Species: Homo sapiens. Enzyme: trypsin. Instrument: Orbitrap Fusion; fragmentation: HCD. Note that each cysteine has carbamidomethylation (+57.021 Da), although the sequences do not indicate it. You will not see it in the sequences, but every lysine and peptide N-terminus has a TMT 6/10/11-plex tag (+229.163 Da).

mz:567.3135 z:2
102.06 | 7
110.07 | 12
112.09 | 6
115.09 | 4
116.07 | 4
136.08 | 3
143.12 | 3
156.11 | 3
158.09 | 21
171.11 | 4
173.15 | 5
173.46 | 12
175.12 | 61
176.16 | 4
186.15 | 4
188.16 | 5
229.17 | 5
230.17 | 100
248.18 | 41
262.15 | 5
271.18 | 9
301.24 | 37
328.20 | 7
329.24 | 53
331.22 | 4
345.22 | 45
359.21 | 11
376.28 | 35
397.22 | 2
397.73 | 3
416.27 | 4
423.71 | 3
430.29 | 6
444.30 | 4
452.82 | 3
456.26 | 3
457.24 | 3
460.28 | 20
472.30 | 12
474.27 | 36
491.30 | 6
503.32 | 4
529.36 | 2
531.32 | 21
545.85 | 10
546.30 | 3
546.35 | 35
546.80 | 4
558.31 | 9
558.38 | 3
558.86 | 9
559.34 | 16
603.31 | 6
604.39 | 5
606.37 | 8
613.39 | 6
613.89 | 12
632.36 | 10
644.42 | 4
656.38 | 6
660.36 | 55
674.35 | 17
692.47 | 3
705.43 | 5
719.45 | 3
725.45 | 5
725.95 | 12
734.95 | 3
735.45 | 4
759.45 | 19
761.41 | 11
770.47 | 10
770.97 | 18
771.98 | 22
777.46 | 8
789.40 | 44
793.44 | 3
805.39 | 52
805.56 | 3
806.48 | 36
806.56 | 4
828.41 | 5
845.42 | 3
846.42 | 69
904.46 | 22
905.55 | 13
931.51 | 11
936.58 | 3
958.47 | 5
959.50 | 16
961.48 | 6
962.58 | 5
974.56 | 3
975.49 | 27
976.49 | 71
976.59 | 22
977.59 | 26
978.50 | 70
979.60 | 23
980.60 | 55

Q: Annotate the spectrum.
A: imm E = 102.06; imm R-NH3 = 112.09; y(1)-NH3 = 158.09; y(1) = 175.12; cleaved tag = 230.17; y(2)-NH3 = 271.18; a(1) = 301.24; y(3)-NH3 = 328.20; b(1) = 329.24; y(3) = 345.22; y(4)-H2O = 456.26; y(4)-NH3 = 457.24; b(2) = 460.28; y(4) = 474.27; a(3) = 503.32; b(3) = 531.32; precursor-H2O²⁺ = 558.31; y(5) = 603.31; a(4) = 632.36; b(4) = 660.36; y(6) = 674.35; a(5) = 761.41; b(5) = 789.40; y(7) = 805.39; b(6)-H2O = 828.41; b(6) = 846.42; a(7) = 931.51; b(7) = 959.50

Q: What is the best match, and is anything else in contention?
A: VMAEEGLR
Confidence: 99%

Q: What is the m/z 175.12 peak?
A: m/z 175.12 is assigned as y(1), that is, the last residue (R), charge 1+.

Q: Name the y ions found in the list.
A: y1, y3, y4, y5, y6 and y7.

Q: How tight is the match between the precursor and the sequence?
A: Expected m/z 567.3129; deviation +1.0 ppm.

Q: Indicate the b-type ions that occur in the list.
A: b1, b2, b3, b4, b5, b6 and b7.